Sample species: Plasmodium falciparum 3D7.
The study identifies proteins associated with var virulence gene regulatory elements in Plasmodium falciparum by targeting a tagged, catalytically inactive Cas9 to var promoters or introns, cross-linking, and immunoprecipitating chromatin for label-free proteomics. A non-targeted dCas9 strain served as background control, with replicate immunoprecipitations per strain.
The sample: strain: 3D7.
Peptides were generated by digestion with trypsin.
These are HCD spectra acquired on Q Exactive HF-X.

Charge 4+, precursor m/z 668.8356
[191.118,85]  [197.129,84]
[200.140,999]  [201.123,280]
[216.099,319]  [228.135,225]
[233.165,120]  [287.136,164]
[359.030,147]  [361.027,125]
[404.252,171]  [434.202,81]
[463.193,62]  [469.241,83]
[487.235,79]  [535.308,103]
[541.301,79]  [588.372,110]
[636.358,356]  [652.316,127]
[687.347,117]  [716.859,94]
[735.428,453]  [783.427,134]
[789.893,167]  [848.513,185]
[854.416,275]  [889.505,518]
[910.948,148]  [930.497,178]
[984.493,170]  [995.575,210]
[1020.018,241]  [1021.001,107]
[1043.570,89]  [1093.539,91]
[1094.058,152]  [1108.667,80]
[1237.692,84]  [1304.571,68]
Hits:
1. TVSGAAFAFIEFEDARDAADAIKEK (90%)
Formula: C119H182N30O40 | Bond coverage: 9 of 24 | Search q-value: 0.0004 | From protein: Serine/arginine-rich splicing factor 1 (PF3D7_0517300, Q8I3T5) | Precursor neutral mass: 2671.313 Da | Stretches of unproven order: T1-V2, S3-A6, F12-D20, A21-I22, K23-K25
Fragment ions:
[191.118,85][?]  [197.129,84][?]
[200.140,999][?]  [201.123,280][b2]
[216.099,319][int. SGA]  [228.135,225][?]
[233.165,120][?]  [287.136,164][int. SGAA]
[359.030,147][?]  [361.027,125][?]
[404.252,171][y3]  [434.202,81][?]
[463.193,62][?]  [469.241,83][b6-H2O]
[487.235,79][?]  [535.308,103][?]
[541.301,79][?]  [588.372,110][y5]
[636.358,356][?]  [652.316,127][?]
[687.347,117][b8-H2O]  [716.859,94][?]
[735.428,453][?]  [783.427,134][?]
[789.893,167][y14++]  [848.513,185][?]
[854.416,275][y15++]  [889.505,518][?]
[910.948,148][y16++]  [930.497,178][?]
[984.493,170][y17++]  [995.575,210][?]
[1020.018,241][y18++]  [1021.001,107][?]
[1043.570,89][?]  [1093.539,91][y19++]
[1094.058,152][?]  [1108.667,80][?]
[1237.692,84][?]  [1304.571,68][?]
Another precursor seems to contribute: NLPVSEKEIFIVTSSLTK (3+), giving 228.135 -> b2; 535.308 -> y5; 636.358 -> y6; 735.428 -> y7; 848.513 -> y8; 995.575 -> y9; 1108.667 -> y10